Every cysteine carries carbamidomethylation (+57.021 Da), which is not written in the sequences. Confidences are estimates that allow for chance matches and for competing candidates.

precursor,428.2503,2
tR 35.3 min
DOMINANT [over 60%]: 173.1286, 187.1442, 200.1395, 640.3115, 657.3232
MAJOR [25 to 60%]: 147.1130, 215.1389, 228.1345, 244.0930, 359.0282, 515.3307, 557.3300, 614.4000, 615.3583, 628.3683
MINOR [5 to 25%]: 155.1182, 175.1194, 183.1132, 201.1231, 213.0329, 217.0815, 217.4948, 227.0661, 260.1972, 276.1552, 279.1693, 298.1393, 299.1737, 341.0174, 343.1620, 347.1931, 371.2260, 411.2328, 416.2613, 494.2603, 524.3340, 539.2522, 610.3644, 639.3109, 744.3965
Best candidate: NLAPAEIK
P(correct): 75%
Measured neutral mass: 854.486 Da
Annotated peaks: 147.11 is y1, 200.14 is a2, 228.13 is b2, 260.20 is y2, 279.17 is y5^2, 298.14 is internal PAE, 299.17 is b3, 371.23 is y7^2, 557.33 is y5, 628.37 is y6
Another precursor seems to contribute: DQVVALGR/2 at m/z 429.25, with 175.12 is y1, 244.09 is b2, 343.16 is b3, 416.26 is y4, 515.33 is y5, 614.40 is y6

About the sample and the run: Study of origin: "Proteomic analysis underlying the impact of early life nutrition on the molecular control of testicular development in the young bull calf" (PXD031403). Taxonomy: Bos taurus. The sample: material: testes parenchyma. Enzyme: trypsin. Instrument and fragmentation method: Q Exactive, HCD.